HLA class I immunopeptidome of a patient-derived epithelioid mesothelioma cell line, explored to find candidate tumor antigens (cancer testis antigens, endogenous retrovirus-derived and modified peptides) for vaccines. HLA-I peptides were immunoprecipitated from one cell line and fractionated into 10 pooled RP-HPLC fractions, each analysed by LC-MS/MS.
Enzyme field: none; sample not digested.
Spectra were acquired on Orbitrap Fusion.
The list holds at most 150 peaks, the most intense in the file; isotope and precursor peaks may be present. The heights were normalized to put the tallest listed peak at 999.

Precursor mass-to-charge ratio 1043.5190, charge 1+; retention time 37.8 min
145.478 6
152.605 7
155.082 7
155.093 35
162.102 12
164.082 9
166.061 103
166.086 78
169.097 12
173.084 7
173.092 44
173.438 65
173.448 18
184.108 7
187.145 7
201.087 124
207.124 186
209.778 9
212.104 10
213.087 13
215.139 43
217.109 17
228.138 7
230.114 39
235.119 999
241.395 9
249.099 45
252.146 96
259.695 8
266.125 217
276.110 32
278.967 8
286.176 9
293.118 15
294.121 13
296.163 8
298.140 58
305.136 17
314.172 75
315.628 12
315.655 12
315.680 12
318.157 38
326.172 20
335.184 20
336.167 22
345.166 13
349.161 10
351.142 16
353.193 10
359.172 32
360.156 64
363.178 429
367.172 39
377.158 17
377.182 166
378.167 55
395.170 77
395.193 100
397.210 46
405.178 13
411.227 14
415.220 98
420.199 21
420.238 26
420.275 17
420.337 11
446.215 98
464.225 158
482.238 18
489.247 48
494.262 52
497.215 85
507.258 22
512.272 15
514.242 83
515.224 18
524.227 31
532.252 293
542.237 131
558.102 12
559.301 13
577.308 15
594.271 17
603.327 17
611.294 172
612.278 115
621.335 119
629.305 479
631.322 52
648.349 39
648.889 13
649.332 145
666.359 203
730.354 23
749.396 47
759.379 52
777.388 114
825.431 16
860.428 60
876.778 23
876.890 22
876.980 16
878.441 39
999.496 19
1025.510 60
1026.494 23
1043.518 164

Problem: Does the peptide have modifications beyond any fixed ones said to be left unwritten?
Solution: None to report.

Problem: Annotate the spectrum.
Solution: 166.09 (y1) | 395.19 (y3) | 532.25 (y4) | 629.31 (y5) | 730.35 (y6) | 201.09 (b2) | 314.17 (b3) | 415.22 (b4) | 512.27 (b5) | 649.33 (b6) | 777.39 (b7) | 878.44 (b8) | 377.18 (y3-H2O) | 514.24 (y4-H2O) | 515.22 (y4-NH3) | 611.29 (y5-H2O) | 612.28 (y5-NH3) | 825.43 (y7-H2O) | 397.21 (b4-H2O) | 494.26 (b5-H2O) | 631.32 (b6-H2O) | 759.38 (b7-H2O) | 860.43 (b8-H2O) | 173.09 (a2) | 286.18 (a3) | 621.34 (a6) | 749.40 (a7) | 1025.51 (parent-H2O) | 1026.49 (parent-NH3) | 1043.52 (parent) | 318.16 (TPH-H2O internal) | 336.17 (TPH internal) | 349.16 (HQT-H2O internal) | 363.18 (PHQ internal) | 367.17 (HQT internal) | 464.23 (TPHQ internal)

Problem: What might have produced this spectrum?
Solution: {"AELTPHQTF": "99%"}

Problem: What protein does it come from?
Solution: Dolichyl-diphosphooligosaccharide--protein glycosyltransferase subunit 2 (RPN2, P04844), residues 427 to 435.

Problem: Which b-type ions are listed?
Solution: b2, b3, b4, b5, b6, b7 and b8.

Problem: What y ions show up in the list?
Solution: y1, y3, y4, y5 and y6.

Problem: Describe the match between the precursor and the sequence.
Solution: Expected m/z 1043.5156; deviation +3.2 ppm.